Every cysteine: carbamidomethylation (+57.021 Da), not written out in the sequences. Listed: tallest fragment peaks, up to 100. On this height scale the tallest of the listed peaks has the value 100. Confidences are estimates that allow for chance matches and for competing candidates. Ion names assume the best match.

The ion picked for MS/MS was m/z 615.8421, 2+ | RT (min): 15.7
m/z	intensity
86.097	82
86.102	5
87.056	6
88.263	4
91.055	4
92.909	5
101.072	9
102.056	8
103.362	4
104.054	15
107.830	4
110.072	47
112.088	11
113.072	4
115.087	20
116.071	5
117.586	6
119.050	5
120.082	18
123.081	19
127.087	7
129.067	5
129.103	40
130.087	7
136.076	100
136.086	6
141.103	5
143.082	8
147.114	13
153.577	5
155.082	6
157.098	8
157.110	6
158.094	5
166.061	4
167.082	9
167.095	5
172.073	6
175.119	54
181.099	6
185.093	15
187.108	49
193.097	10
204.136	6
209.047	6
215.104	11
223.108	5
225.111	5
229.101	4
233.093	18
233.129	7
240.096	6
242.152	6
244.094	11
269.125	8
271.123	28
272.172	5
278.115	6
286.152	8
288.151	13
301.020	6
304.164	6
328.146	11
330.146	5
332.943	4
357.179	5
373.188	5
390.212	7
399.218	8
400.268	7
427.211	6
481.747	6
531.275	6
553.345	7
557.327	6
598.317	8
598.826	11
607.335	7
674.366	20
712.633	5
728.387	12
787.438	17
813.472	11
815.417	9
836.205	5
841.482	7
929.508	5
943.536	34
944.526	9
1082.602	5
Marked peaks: {"y1": 175.119, "y3": 390.212, "y6": 674.366, "y7": 787.438, "y9": 943.536, "b2": 288.151, "b5": 557.327, "b7": 728.387, "b8": 841.482, "y1-H2O": 157.110, "y1-NH3": 158.094, "y2-NH3": 286.152, "y3-NH3": 373.188, "y10-NH3": 1082.602, "b2-NH3": 271.123, "b3-NH3": 328.146, "b4-NH3": 427.211, "parent-NH3^2+": 607.335, "imm L/I": 86.097, "imm N": 87.056, "imm Q": 101.072, "imm M": 104.054, "imm R-NH3": 112.088}
Putative IDs:
  MRGVLGNLSQR (prob. 99%)
Modifications: none
Formula: C50H91N19O15S
Precursor error: +2.7 ppm
Intensity explained: 35%
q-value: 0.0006
From protein: ATP synthase gamma chain (atpG, A0A0K2G6Y5)
Residues: 49-59
Organism: Nitrospira moscoviensis
Order not fixed by the main ion series: M1-R2, G3-V4, G6-N7, S9-Q10

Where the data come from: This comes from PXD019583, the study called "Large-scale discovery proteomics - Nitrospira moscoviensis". Sample from Nitrospira moscoviensis. Conditions of this sample: strain: M-1; genome: NZ_CP011801.1; material: cells; medium: NOB mineral salts medium with nitrite; setting: membrane bioreactor, steady state; extract: membrane protein fraction (DDM solubilised). The peptides come from proteins digested with trypsin. The instrument in this experiment was Q Exactive.